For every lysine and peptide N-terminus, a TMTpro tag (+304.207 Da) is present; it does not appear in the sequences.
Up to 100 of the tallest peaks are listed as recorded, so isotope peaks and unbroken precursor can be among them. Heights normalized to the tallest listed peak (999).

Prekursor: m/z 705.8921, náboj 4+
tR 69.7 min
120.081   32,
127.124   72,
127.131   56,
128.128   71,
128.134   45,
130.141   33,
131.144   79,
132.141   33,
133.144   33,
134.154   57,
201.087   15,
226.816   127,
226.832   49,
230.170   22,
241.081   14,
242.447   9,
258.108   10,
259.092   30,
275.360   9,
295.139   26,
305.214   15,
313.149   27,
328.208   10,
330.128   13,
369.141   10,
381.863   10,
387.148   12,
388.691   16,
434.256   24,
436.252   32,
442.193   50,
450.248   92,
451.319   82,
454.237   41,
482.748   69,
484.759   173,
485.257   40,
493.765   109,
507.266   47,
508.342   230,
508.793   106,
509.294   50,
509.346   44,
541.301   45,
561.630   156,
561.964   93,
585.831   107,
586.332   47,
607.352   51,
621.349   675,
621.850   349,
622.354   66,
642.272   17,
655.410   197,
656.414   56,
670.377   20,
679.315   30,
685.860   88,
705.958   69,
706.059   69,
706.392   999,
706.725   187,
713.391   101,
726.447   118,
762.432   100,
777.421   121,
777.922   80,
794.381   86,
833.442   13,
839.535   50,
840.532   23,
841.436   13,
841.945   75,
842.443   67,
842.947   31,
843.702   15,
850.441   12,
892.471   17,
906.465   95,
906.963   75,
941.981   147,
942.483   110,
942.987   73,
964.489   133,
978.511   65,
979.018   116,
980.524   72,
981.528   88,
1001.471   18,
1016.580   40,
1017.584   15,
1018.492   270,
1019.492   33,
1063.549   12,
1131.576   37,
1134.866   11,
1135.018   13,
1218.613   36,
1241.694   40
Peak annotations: 451.319 [y1] | 508.342 [y2] | 655.410 [y3] | 328.208 [y3 2+] | 726.447 [y4] | 839.535 [y5] | 1016.580 [b6] | 508.793 [b6 2+] | 585.831 [b8 2+] | 1241.694 [b9] | 621.349 [b9 2+] | 713.391 [b11 2+] | 777.421 [b12 2+] | 841.945 [b13 2+] | 906.465 [b14 2+] | 941.981 [b15 2+] | 201.087 [int. EA] | 241.081 [int. EE-H2O] | 258.108 [int. QE] | 259.092 [int. EE] | 295.139 [int. PSQ-H2O] | 313.149 [int. PSQ] | 330.128 [int. EEA] | 369.141 [int. QEE-H2O] | 387.148 [int. QEE] | 442.193 [int. PSQE] | 642.272 [int. PSQEEA] | 120.081 [Imm-F] | 305.214 [intact tag] | 127.124 [reporter] | 127.131 [reporter] | 128.128 [reporter] | 128.134 [reporter] | 130.141 [reporter] | 131.144 [reporter] | 132.141 [reporter] | 133.144 [reporter] | 134.154 [reporter] | 509.294 [b6 2+ isotope] | 509.346 [y2 isotope] | 586.332 [b8 2+ isotope] | 621.850 [b9 2+ isotope] | 622.354 [b9 2+ 2nd isotope] | 656.414 [y3 isotope] | 777.922 [b12 2+ isotope] | 840.532 [y5 isotope] | 842.443 [b13 2+ isotope] | 842.947 [b13 2+ 2nd isotope] | 906.963 [b14 2+ isotope] | 942.483 [b15 2+ isotope] | 942.987 [b15 2+ 2nd isotope] | 1017.584 [b6 isotope]
Ranking: {"RQANELPGAPSQEEAVIAFGK": 0.99}
Mods: only the fixed ones
Chemical formula: C112[13C]14H204N30[15N]4O38
Monoisotopic mass: 2819.5427 Da
Precursor mass error: -1.2 ppm
Intensity explained: 51%
Measured neutral mass: 2819.539 Da
Residues whose order the peaks leave open: R1-L6, P7-G8, P10-S11
Likely co-fragmented peptide: ELTNHSLPEIGDAFGGR [z=3] - 507.266 [y5] | 679.315 [y7] | 762.432 [b4] | 1018.492 [y10] | 1131.576 [y11] | 1218.613 [y12]

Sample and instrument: The digesting enzyme was trypsin. The instrument in this experiment was Orbitrap Fusion Lumos.